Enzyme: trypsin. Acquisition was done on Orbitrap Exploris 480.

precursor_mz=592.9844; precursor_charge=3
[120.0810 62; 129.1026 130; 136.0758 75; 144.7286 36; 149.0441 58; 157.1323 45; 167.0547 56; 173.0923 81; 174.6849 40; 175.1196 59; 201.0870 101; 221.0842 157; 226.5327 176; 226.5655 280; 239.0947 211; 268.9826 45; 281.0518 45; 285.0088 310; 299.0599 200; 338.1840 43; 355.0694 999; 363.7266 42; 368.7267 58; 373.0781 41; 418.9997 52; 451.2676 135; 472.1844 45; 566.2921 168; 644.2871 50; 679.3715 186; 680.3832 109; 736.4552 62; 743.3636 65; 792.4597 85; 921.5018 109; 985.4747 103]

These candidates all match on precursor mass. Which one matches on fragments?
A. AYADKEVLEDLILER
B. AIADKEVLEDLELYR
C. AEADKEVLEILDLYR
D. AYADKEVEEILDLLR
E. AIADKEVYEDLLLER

Answer: C
The counts of b and y ions that match are 1 for A, 3 for B, 11 for C, 1 for D and 1 for E.

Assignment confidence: very strong, 99%
Peak labels: 136.0758 -> imm. Y, 173.0923 -> a2, 175.1196 -> y1, 201.0870 -> b2, 338.1840 -> y2, 451.2676 -> y3, 566.2921 -> y4, 644.2871 -> b6, 679.3715 -> y5, 743.3636 -> b7, 792.4597 -> y6, 921.5018 -> y7, 985.4747 -> b9